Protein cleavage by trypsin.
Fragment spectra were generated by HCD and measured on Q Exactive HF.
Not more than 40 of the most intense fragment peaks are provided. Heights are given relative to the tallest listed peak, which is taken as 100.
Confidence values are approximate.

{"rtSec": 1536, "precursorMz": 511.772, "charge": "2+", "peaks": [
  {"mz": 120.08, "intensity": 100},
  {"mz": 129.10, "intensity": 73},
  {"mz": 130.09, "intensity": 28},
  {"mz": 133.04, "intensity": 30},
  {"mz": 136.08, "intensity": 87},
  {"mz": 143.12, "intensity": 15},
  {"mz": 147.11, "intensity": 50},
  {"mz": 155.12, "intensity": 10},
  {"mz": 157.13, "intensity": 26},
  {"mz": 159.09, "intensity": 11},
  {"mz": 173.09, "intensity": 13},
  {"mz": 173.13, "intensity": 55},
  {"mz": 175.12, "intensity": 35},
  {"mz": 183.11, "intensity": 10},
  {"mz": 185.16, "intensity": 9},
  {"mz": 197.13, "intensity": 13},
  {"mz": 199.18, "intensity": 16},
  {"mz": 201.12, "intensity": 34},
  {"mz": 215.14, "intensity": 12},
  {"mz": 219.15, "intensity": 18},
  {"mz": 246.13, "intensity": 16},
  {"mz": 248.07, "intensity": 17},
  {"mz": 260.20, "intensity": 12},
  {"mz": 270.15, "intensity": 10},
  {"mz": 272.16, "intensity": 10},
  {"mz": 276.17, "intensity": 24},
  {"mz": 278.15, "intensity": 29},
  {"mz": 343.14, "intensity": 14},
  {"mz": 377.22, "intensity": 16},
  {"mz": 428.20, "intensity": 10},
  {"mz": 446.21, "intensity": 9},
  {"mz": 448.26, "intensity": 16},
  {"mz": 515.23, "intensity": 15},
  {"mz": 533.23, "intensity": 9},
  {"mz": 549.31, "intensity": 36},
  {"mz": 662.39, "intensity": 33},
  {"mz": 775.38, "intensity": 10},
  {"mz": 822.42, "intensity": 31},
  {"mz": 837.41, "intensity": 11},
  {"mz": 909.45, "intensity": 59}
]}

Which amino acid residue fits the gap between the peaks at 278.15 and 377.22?
Observed 99.07, residue mass 99.07, matched to valine (V).

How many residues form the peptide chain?
Residues: 9.

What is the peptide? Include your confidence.
ISC[Carbamidomethyl]LTAVMK (very high, 99%)

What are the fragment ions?
129.10,y1-18
130.09,y1-17
133.04,imm(C(cam))
147.11,y1
173.13,a2
183.11,b2-18
201.12,b2
278.15,y2
343.14,b3-18
377.22,y3
446.21,internal C[Carbamidomethyl]LTA
448.26,y4
549.31,y5
662.39,y6
822.42,y7
909.45,y8

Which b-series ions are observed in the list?
b2.

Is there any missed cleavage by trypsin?
None were missed.